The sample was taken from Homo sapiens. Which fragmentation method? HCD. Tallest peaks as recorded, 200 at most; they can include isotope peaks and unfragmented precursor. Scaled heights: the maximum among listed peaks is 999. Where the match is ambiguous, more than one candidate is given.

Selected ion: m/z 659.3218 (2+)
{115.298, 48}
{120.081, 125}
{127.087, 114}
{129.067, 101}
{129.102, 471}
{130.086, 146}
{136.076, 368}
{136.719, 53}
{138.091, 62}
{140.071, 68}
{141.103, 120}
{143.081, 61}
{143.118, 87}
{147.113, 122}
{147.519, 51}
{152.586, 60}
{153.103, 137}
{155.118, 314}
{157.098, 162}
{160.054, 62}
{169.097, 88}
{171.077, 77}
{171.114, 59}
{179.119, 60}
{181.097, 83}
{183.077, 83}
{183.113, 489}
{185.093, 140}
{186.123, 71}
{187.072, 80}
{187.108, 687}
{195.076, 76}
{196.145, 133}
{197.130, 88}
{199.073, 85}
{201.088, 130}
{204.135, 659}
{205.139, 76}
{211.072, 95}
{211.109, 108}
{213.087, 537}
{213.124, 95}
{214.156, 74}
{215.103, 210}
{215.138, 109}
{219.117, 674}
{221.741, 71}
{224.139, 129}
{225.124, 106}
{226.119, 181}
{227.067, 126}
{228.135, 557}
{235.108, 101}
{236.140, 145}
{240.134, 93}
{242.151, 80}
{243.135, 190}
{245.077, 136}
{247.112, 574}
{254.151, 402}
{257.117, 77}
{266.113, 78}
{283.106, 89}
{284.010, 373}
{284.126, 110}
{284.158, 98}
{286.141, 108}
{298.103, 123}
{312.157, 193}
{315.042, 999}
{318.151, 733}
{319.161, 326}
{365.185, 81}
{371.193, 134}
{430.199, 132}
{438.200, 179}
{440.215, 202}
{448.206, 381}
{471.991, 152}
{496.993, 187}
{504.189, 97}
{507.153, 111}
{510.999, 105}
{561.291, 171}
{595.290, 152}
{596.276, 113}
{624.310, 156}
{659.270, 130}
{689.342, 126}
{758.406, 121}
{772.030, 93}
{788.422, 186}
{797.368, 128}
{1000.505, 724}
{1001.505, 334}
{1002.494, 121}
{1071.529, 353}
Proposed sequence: M[Oxidation]VAPDVQIEDGK - firm
Molecular formula: C55H92N14O21S | Calculated mass: 1316.6282 Da | Precursor error: +0.6 ppm | Share of listed intensity explained: 45% | Order taken from the database: M1-V2, P4-D5
Labelled peaks:
147.113	y1
204.135	y2
319.161	y3
448.206	y4
561.291	y5
689.342	y6
788.422	y7
1000.505	y9
1071.529	y10
247.112	b2
318.151	b3
129.102	y1-H2O
130.086	y1-NH3
186.123	y2-H2O
187.108	y2-NH3
430.199	y4-H2O
183.113	b2-CH4SO
254.151	b3-CH4SO
219.117	a2
284.126	APD internal
312.157	PDV internal
371.193	QIE internal
440.215	PDVQ internal
205.139	y2 M+1
1001.505	y9 M+1